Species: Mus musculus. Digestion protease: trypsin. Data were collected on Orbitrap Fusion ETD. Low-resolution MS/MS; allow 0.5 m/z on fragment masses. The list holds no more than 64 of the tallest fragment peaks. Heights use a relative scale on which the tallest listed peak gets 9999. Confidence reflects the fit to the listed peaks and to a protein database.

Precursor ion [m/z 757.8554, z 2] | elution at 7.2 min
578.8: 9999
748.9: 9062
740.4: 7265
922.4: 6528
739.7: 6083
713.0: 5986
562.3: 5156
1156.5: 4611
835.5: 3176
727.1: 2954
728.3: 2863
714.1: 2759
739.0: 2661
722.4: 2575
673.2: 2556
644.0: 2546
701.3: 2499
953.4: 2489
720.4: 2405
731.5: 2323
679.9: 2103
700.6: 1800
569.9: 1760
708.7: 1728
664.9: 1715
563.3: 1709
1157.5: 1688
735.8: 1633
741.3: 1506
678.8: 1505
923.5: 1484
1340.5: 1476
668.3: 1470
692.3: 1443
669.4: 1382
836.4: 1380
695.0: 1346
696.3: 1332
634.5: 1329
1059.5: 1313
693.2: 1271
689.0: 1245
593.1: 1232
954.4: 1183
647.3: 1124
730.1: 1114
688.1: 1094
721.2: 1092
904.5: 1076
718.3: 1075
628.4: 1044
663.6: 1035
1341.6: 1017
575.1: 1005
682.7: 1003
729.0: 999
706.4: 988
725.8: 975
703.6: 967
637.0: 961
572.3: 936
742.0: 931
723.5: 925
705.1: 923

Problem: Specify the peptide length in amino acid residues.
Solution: The peptide has 15 residues.

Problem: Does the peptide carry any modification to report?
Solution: No, none.

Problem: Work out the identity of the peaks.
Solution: 578.8 = y(11)++; 748.9 = precursor-H2O++; 922.4 = y(9)+; 562.3 = y(5)+; 1156.5 = y(11)+; 835.5 = y(8)+; 953.4 = b(10)+; 563.3 = y(5)+ isotope; 1157.5 = y(11)+ isotope; 678.8 = y(13)++; 923.5 = y(9)+ isotope; 1340.5 = b(14)+; 836.4 = y(8)+ isotope; 1059.5 = y(10)+; 593.1 = b(6)+; 954.4 = b(10)+ isotope; 1341.6 = b(14)+ isotope

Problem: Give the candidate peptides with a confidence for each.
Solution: GTAEPHSASDAGMKR
Est. probability: 0.99